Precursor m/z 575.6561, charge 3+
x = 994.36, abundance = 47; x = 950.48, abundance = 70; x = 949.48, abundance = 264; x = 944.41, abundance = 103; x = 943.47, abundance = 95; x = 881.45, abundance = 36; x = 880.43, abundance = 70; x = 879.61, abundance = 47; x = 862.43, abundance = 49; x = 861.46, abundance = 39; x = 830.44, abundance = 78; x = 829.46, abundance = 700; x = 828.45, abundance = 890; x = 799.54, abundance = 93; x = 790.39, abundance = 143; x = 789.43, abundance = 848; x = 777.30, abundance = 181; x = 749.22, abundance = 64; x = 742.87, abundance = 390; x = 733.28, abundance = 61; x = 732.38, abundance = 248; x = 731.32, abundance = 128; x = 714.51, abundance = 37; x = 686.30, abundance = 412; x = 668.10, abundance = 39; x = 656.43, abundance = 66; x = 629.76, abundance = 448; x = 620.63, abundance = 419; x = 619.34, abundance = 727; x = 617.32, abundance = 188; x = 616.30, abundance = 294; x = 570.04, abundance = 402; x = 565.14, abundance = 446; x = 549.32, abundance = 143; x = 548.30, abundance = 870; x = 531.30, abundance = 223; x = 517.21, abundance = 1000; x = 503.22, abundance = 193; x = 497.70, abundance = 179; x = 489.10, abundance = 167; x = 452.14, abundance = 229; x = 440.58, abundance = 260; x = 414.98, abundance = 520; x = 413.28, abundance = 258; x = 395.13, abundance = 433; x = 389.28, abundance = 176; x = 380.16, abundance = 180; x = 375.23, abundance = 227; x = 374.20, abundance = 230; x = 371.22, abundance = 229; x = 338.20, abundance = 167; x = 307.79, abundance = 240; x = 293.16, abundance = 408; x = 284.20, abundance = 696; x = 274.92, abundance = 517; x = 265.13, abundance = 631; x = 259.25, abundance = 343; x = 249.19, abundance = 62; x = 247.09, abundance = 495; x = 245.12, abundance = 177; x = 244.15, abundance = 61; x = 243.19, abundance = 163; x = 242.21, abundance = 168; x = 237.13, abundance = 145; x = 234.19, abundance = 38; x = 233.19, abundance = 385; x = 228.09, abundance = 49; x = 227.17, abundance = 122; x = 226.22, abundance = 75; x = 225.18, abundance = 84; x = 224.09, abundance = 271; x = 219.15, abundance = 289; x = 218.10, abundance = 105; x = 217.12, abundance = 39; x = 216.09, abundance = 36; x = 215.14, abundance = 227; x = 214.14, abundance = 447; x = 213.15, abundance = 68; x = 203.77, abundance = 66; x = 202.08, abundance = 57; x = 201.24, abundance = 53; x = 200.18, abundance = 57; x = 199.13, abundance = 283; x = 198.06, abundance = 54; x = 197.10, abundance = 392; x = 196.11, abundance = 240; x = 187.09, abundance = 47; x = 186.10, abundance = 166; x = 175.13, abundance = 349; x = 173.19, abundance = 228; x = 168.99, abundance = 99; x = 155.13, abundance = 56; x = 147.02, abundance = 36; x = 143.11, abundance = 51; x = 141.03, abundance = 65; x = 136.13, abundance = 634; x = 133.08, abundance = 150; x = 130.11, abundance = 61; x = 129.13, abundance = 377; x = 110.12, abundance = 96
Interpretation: QLILEGKDPDLEAKR, confident, 99%
Intensity explained: 26% | Bonds covered: 11 of 14 | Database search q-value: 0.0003 | Stretches of unproven order: Q1-L2, G6-K7, A13-K14
Ions assigned: {"175.13": "y1", "214.14": "a2", "224.09": "b2-H2O", "242.21": "b2", "338.20": "b3-NH3", "374.20": "y3", "414.98": "y7++", "497.70": "b9++", "503.22": "y4", "565.14": "y10++", "570.04": "p-H2O+++", "616.30": "y5", "629.76": "y11++", "686.30": "y12++", "731.32": "y6", "742.87": "y13++", "828.45": "y7", "943.47": "y8", "994.36": "b9"}

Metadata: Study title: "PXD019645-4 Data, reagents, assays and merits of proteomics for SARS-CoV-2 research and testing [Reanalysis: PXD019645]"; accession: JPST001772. The enzyme used for digestion was trypsin. The data come from Orbitrap Fusion Lumos. Fragment masses are of low resolution, good to about 0.5 m/z.